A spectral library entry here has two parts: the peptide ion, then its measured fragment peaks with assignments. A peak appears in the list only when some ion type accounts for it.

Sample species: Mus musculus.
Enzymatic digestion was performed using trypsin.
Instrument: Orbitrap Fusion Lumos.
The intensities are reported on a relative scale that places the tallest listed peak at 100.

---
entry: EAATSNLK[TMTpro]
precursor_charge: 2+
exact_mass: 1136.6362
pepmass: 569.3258
peak_mz: [173.092, 183.076, 201.087, 244.129, 254.113, 272.124, 305.214, 315.166, 355.159, 373.168, 442.193, 451.319, 564.403, 661.419, 678.445, 748.451, 765.477, 866.523]
intensity: [33, 13, 26, 4, 9, 8, 24, 3, 10, 3, 2, 100, 29, 9, 16, 9, 17, 4]
annotation: ["a2", "b2-H2O", "b2", "a3", "b3-H2O", "b3", "tag ion", "internal-SNL", "b4-H2O", "b4", "b5-H2O", "y1", "y2", "y3-NH3", "y3", "y4-NH3", "y4", "y5"]
Confidence in the match: very strong, 99%